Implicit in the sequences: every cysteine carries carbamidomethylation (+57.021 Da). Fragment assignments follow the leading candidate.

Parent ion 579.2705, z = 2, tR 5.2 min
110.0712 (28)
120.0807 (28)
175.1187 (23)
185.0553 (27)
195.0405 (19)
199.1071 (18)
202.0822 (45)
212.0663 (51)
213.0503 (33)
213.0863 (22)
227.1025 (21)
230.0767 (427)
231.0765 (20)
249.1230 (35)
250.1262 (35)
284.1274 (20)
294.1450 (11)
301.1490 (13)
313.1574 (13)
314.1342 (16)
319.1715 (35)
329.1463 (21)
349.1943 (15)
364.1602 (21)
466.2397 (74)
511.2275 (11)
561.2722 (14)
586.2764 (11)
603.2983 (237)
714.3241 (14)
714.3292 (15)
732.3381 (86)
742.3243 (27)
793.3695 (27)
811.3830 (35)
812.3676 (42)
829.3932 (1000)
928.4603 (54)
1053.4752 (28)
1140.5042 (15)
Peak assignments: 175.1187 -> y1 | 319.1715 -> y3 | 466.2397 -> y4 | 603.2983 -> y5 | 732.3381 -> y6 | 829.3932 -> y7 | 928.4603 -> y8 | 230.0767 -> b2 | 329.1463 -> b3 | 586.2764 -> y5-NH3 | 714.3292 -> y6-H2O | 811.3830 -> y7-H2O | 812.3676 -> y7-NH3 | 212.0663 -> b2-H2O | 213.0503 -> b2-NH3 | 202.0822 -> a2 | 301.1490 -> a3 | 199.1071 -> int PE-CO | 227.1025 -> int PE | 364.1602 -> int PEH | 511.2275 -> int PEHF | 110.0712 -> imm H | 120.0807 -> imm F
Proposed peptides:
- DNVPEHFSGR [99%]
Error: +0.3 ppm
Intensity explained: 87%
Bond coverage: 7 of 9
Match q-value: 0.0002

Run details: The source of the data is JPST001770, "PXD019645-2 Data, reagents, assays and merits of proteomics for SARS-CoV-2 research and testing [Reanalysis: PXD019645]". Peptides were generated by digestion with trypsin. Instrument of acquisition: Orbitrap Fusion Lumos.